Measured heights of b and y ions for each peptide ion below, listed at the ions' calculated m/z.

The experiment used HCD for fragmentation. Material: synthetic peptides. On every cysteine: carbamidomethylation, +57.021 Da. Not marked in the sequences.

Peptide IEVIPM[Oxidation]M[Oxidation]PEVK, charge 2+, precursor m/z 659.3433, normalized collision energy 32
147.113,42 (y1)
243.134,1000 (b2)
246.181,41 (y2)
342.202,769 (b3)
432.204,212 (y7^2)
455.286,43 (b4)
472.277,115 (y4)
488.746,36 (y8^2)
619.312,31 (y5)
766.347,12 (y6)
846.410,10 (b7)
863.400,750 (y7)
976.484,107 (y8)
1075.553,99 (y9)
1204.595,8 (y10)

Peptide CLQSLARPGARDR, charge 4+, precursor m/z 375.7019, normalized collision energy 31
175.119,387 (y1)
274.122,54 (b2)
276.491,13 (y7^3)
287.656,15 (y5^2)
290.146,26 (y2)
300.170,76 (y8^3)
336.183,161 (y6^2)
337.865,70 (y9^3)
366.876,601 (y10^3)
404.221,1000 (b11^3)
409.562,450 (y11^3)
447.257,224 (y12^3)
449.752,73 (y8^2)
506.294,65 (y9^2)
527.777,42 (b10^2)
549.810,135 (y10^2)
605.827,65 (b11^2)
613.839,37 (y11^2)
671.358,20 (y6)

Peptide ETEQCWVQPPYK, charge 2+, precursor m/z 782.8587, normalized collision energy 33
147.113,45 (y1)
231.098,47 (b2)
310.176,44 (y2)
360.140,14 (b3)
407.229,155 (y3)
488.199,18 (b4)
504.282,1000 (y4)
632.340,90 (y5)
648.229,19 (b5)
731.409,108 (y6)
834.309,9 (b6)
917.488,119 (y7)
933.377,7 (b7)
1077.519,95 (y8)
1205.577,25 (y9)
1334.620,12 (y10)

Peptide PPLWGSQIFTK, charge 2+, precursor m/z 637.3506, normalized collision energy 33
147.113,1000 (y1)
195.113,158 (b2)
248.160,673 (y2)
308.197,224 (b3)
395.229,406 (y3)
494.276,98 (b4)
508.313,82 (y4)
551.298,98 (b5)
588.824,463 (y10^2)
766.388,377 (b7)
780.425,389 (y7)
879.472,457 (b8)
966.504,480 (y8)
1026.541,142 (b9)
1079.588,180 (y9)
1176.641,279 (y10)

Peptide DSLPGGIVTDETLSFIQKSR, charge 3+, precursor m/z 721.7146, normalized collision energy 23
175.119,2 (y1)
203.066,44 (b2)
262.151,3 (y2)
316.150,44 (b3)
413.203,7 (b4)
518.305,3 (y4)
527.246,2 (b6)
604.835,3 (y10^2)
640.330,13 (b7)
662.349,9 (y11^2)
712.873,25 (y12^2)
762.407,65 (y13^2)
778.457,2 (y6)
818.949,13 (y14^2)
847.460,31 (y15^2)
865.489,9 (y7)
875.970,79 (y16^2)
924.497,1000 (y17^2)
978.573,3 (y8)
981.039,18 (y18^2)
1424.738,3 (y12)

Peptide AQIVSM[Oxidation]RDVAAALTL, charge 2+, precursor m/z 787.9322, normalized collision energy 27
132.102,39 (y1)
200.103,288 (b2)
233.150,515 (y2)
313.187,185 (b3)
346.234,75 (y3)
412.255,56 (b4)
417.271,26 (y4)
459.229,48 (b8^2)
488.308,21 (y5)
499.287,6 (b5)
508.763,148 (b9^2)
544.282,513 (b10^2)
579.800,1000 (b11^2)
615.319,712 (b12^2)
671.861,67 (b13^2)
722.385,221 (b14^2)
802.424,15 (b7)
917.451,84 (b8)
929.541,8 (y9)
1016.519,124 (b9)
1087.556,173 (b10)
1158.594,259 (b11)
1163.609,64 (y11)
1229.631,465 (b12)
1262.677,54 (y12)
1342.715,248 (b13)
1375.761,30 (y13)

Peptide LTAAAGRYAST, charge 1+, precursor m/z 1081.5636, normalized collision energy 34
207.098,55 (y2)
215.139,140 (b2)
286.176,250 (b3)
357.213,517 (b4)
428.250,234 (b5)
441.198,64 (y4)
485.272,85 (b6)
597.299,112 (y5)
641.373,1000 (b7)
654.321,192 (y6)
725.358,171 (y7)
796.395,100 (y8)
804.436,159 (b8)
867.432,147 (y9)
875.473,159 (b9)
962.505,475 (b10)
968.480,73 (y10)

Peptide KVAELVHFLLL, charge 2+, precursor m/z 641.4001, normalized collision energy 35
132.102,31 (y1)
228.171,67 (b2)
245.186,164 (y2)
299.208,21 (b3)
358.270,9 (y3)
389.235,1000 (b7^2)
428.250,17 (b4)
462.769,753 (b8^2)
519.311,338 (b9^2)
541.334,30 (b5)
575.853,74 (b10^2)
640.403,180 (b6)
642.397,87 (y5)
741.466,15 (y6)
777.462,260 (b7)
854.550,7 (y7)
924.530,129 (b8)
983.592,11 (y8)
1037.614,78 (b9)
1054.630,60 (y9)
1150.698,10 (b10)
1153.698,24 (y10)

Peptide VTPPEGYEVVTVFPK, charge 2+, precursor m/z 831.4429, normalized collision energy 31
147.113,32 (y1)
201.123,22 (b2)
244.166,299 (y2)
391.234,96 (y3)
490.302,8 (y4)
591.350,24 (y5)
682.858,130 (y12^2)
690.419,17 (y6)
731.385,1000 (y13^2)
744.356,11 (b7)
781.909,7 (y14^2)
789.487,17 (y7)
873.399,3 (b8)
918.529,21 (y8)
972.467,56 (b9)
1071.536,71 (b10)
1081.593,11 (y9)
1138.614,44 (y10)
1267.657,25 (y11)
1364.710,65 (y12)
1461.762,33 (y13)

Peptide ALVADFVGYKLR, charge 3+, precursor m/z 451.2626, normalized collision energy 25
175.119,17 (y1)
185.128,258 (b2)
284.197,33 (b3)
288.203,13 (y2)
318.695,9 (y5^2)
355.234,2 (b4)
368.229,27 (y6^2)
416.298,22 (y3)
441.763,120 (y7^2)
499.277,192 (y8^2)
534.795,643 (y9^2)
579.361,30 (y4)
584.330,1000 (y10^2)
636.383,243 (y5)
640.872,36 (y11^2)
735.451,95 (y6)
882.520,36 (y7)
997.547,61 (y8)
1068.584,19 (y9)